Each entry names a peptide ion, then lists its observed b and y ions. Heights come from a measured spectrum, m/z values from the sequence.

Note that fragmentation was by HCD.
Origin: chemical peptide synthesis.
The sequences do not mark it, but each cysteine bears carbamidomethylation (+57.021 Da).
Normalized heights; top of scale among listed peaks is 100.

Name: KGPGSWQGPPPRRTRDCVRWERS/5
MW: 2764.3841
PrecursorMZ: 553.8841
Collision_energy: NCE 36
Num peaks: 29
106.050 100 y_1
186.124 24 b_2
214.119 5 b_5++
245.130 33 y_5+++
262.151 22 y_2
283.176 6 b_3
340.198 10 b_4
371.188 3 b_7++
399.698 4 b_8++
427.230 10 b_5
496.740 39 y_7++
496.751 39 b_10++
507.588 4 y_11+++
545.277 32 b_11++
553.638 28 b_15+++
577.273 13 y_4
613.309 20 b_6
623.328 15 b_12++
624.324 23 y_14+++
645.324 29 b_17+++
656.675 5 y_15+++
675.682 10 y_16+++
678.346 6 b_18+++
701.379 18 b_13++
718.368 9 y_17+++
780.394 13 y_18+++
828.412 10 y_20+++
992.473 8 y_7
992.495 8 b_10

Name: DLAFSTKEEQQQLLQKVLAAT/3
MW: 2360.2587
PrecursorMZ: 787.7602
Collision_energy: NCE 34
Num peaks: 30
120.066 39 y_1
191.103 20 y_2
229.118 100 b_2
262.140 2 y_3
300.155 66 b_3
375.224 2 y_4
447.224 14 b_4
511.245 3 b_9++
534.256 6 b_5
575.275 8 b_10++
602.387 6 y_6
635.304 3 b_6
639.304 13 b_11++
703.333 26 b_12++
730.446 6 y_7
759.875 17 b_13++
763.398 2 b_7
816.417 7 b_14++
843.530 6 y_8
892.441 6 b_8
914.512 3 y_16++
956.614 4 y_9
958.028 3 y_17++
994.028 18 b_17++
1021.484 8 b_9
1050.570 6 b_18++
1086.089 3 b_19++
1149.542 8 b_10
1277.601 4 b_11
1405.659 3 b_12

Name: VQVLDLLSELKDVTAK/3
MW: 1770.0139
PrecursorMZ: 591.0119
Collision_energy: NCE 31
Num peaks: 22
147.113 5 y_1
218.150 3 y_2
228.134 52 b_2
319.198 4 y_3
327.203 10 b_3
387.740 1 y_7++
418.266 4 y_4
495.777 4 y_9++
533.293 4 y_5
552.319 25 y_10++
608.861 15 y_11++
661.388 5 y_6
666.374 25 y_12++
722.917 46 y_13++
772.451 100 y_14++
774.472 5 y_7
836.480 12 y_15++
903.515 3 y_8
990.547 20 y_9
1103.631 9 y_10
1216.715 2 y_11
1331.742 4 y_12